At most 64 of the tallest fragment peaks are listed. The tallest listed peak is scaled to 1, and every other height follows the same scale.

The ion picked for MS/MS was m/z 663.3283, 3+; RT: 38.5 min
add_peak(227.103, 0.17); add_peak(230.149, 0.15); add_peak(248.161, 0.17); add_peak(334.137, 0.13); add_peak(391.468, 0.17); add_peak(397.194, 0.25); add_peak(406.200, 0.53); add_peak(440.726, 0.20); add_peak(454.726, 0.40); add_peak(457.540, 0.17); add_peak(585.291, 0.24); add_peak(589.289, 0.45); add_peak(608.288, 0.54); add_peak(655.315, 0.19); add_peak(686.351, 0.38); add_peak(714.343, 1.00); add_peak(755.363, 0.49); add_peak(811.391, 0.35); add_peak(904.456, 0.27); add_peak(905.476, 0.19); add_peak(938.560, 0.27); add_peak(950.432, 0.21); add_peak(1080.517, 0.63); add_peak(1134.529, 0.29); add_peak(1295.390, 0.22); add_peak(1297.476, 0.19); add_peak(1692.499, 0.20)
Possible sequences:
1. IERGEEPPPEVFSTGDTK, 90%
Calculated mass: 1986.9535 Da
Error: +4.8 ppm
Share of listed intensity explained: 67%
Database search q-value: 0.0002
Residues the ladder does not order: I1-E5, P9-E10, S13-D16, T17-K18
Peak identities: internal EP (227.103), y(2)-H2O (230.149), y(2) (248.161), b(7)-H2O++ (397.194), b(7)++ (406.200), b(8)++ (454.726), b(5) (585.291), y(11)++ (589.289), y(6) (608.288), b(6) (714.343), y(7) (755.363), b(7) (811.391), y(10) (1080.517), b(10) (1134.529)

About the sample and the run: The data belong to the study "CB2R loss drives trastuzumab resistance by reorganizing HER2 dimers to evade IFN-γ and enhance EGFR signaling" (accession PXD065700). The sample was sourced from Homo sapiens. The sample: strain: HEK293T; material: cells; genotype: HER2 overexpression. Digestion was done with trypsin. Instrument used: Q Exactive. Fragmentation used: HCD.